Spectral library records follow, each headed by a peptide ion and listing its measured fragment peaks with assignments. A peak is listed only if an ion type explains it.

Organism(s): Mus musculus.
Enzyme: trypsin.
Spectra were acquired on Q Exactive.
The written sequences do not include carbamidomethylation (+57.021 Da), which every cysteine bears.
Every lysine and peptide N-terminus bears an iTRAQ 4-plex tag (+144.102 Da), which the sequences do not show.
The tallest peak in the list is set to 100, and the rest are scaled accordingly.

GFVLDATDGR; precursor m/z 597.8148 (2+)
(112.087,4) <R-NH3 immonium>
(120.081,7) <F immonium>
(145.109,12) <intact tag>
(158.092,14) <y1-NH3>
(174.135,10) <a1>
(175.119,26) <y1>
(202.130,23) <b1>
(215.114,9) <y2-NH3>
(232.140,100) <y2>
(321.204,21) <a2>
(330.141,6) <y3-NH3>
(349.199,50) <b2>
(420.273,24) <a3>
(448.217,4) <y4>
(448.268,45) <b3>
(519.252,55) <y5>
(561.352,10) <b4>
(617.253,3) <y6-NH3>
(634.279,21) <y6>
(676.380,28) <b5>
(747.361,30) <y7>
(846.432,17) <y8>
(963.492,4) <b8>
(993.501,13) <y9>
Confidence in the match: very high

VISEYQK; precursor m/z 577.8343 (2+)
(136.076,10) <Y immonium>
(145.108,93) <intact tag>
(216.182,30) <a1>
(217.082,6) <int SE>
(244.178,59) <b1>
(291.215,100) <y1>
(292.129,6) <int YQ>
(312.155,7) <int ISE-H2O>
(330.165,4) <int ISE>
(357.262,17) <b2>
(380.145,5) <int SEY>
(401.264,17) <y2-H2O>
(402.246,33) <y2-NH3>
(419.273,29) <y2>
(426.284,10) <b3-H2O>
(444.294,9) <b3>
(545.344,5) <a4>
(555.327,12) <b4-H2O>
(573.336,22) <b4>
(582.337,55) <y3>
(693.370,9) <y4-H2O>
(711.380,19) <y4>
(736.400,7) <b5>
(780.400,7) <y5-H2O>
(781.390,5) <y5-NH3>
(798.412,74) <y5>
(893.485,6) <y6-H2O>
(894.473,5) <y6-NH3>
(911.496,61) <y6>
Confidence in the match: very high

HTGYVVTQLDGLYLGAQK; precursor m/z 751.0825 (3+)
(101.071,10) <Q immonium>
(136.076,37) <Y immonium>
(145.109,14) <intact tag>
(230.113,23) <int TQ>
(282.167,8) <b1>
(286.139,12) <int LDG>
(291.214,51) <y1>
(334.176,6) <int GLY>
(351.688,14) <b5²⁺>
(383.216,6) <b2>
(401.222,9) <b6²⁺>
(401.263,10) <y2-H2O>
(402.246,22) <y2-NH3>
(419.273,20) <y2>
(440.238,9) <b3>
(442.741,25) <b7-H2O²⁺>
(451.747,12) <b7²⁺>
(490.311,24) <y3>
(506.769,10) <b8-H2O²⁺>
(515.776,7) <b8²⁺>
(530.304,5) <y4-NH3>
(547.332,100) <y4>
(575.306,23) <a4>
(603.301,71) <b4>
(658.340,8) <b11²⁺>
(660.416,48) <y5>
(674.375,12) <a5>
(702.369,93) <b5>
(801.438,48) <b6>
(823.480,38) <y6>
(884.475,24) <b7-H2O>
(902.486,8) <b7>
(993.585,12) <y8>
(1012.535,8) <b8-H2O>
(1030.543,14) <b8>
(1108.611,11) <y9>
(1315.677,8) <b11>
Confidence in the match: very high

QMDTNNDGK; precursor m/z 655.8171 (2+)
(145.108,26) <intact tag>
(245.173,11) <a1>
(273.168,31) <b1>
(291.214,16) <y1>
(348.236,100) <y2>
(404.209,8) <b2>
(463.263,12) <y3>
(502.208,5) <b3-NH3>
(519.235,29) <b3>
(577.306,9) <y4>
(646.810,4) <p-H2O²⁺>
(647.304,13) <p-NH3²⁺>
(674.323,4) <y5-NH3>
(691.348,8) <y5>
(734.325,5) <b5>
(774.385,4) <y6-H2O>
(775.371,4) <y6-NH3>
(792.397,25) <y6>
(848.367,4) <b6>
(890.400,4) <y7-NH3>
(907.426,14) <y7>
(946.370,5) <b7-NH3>
(963.394,8) <b7>
(1021.442,6) <y8-NH3>
(1038.463,19) <y8>
Confidence in the match: very high